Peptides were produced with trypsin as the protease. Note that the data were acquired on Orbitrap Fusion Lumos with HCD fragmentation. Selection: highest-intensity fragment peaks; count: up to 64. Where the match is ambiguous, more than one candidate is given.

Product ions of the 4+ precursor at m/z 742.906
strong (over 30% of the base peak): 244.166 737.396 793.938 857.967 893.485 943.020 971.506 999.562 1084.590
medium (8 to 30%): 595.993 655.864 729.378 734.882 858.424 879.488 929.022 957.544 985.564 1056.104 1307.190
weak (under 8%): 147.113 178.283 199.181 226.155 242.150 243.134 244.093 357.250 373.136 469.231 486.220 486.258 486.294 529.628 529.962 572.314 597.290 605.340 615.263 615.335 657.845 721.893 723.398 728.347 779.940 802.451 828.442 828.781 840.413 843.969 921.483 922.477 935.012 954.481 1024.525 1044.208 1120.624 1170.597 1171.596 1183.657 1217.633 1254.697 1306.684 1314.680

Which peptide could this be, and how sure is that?
VLEQRRQGLETYLQAVILENEELPK
Match confidence: 0.99

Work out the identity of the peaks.
mz,ion
147.113,y1
226.155,y2-H2O
242.150,int(LQ)
243.134,int(LE)
244.093,int(EN)
244.166,y2
357.250,y3
373.136,int(ENE)
469.231,int(EELP)
486.220,int(LENE)
486.258,y8^2
486.294,y4
529.628,b13^3
529.962,b13^3+i
572.314,b14^3
595.993,b15^3
605.340,b10^2
615.335,y5
655.864,b11^2
729.378,y6
737.396,b12^2
793.938,b13^2
828.442,b21^3
828.781,b21^3+i
840.413,y7-H2O
857.967,b14^2
858.424,y7
893.485,b15^2
943.020,b16^2
954.481,y8-NH3
971.506,y8
999.562,b17^2
1056.104,b18^2
1084.590,y9
1120.624,b19^2
1183.657,y10
1254.697,y11
1306.684,b22^2
1307.190,b22^2+i